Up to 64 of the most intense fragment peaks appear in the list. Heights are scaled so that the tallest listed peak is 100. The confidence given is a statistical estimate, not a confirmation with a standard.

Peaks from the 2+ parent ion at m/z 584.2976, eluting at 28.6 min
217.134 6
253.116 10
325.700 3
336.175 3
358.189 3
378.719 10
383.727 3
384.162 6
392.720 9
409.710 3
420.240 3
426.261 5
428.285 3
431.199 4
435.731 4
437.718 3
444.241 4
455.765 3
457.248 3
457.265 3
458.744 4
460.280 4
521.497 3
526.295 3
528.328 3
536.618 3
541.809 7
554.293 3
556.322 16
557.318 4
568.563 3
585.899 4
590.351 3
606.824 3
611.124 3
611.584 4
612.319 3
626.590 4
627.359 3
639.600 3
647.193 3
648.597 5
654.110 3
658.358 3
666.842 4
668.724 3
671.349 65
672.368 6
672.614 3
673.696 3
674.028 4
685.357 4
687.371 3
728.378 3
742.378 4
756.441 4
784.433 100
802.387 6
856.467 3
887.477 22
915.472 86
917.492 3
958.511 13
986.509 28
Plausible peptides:
1. SNRVVDLMAY (secure)
PTMs: none
Theoretical neutral mass: 1166.5754 Da
Precursor error: +4.5 ppm
Intensity explained: 67%
Bond coverage: 6 of 9
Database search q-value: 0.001
Neutral mass: 1166.581 Da
Assignments: 253.116 -> y2, 336.175 -> b6 2+, 384.162 -> y3, 392.720 -> b7 2+, 431.199 -> int(DLMA), 457.248 -> b4, 528.328 -> a5, 556.322 -> b5, 671.349 -> b6, 756.441 -> a7, 784.433 -> b7, 887.477 -> a8, 915.472 -> b8, 958.511 -> a9, 986.509 -> b9

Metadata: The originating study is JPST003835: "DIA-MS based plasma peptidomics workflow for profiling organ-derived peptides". Source organism: Mus musculus. Digestion: none; peptides measured without protease treatment. Acquisition was done on timsTOF HT.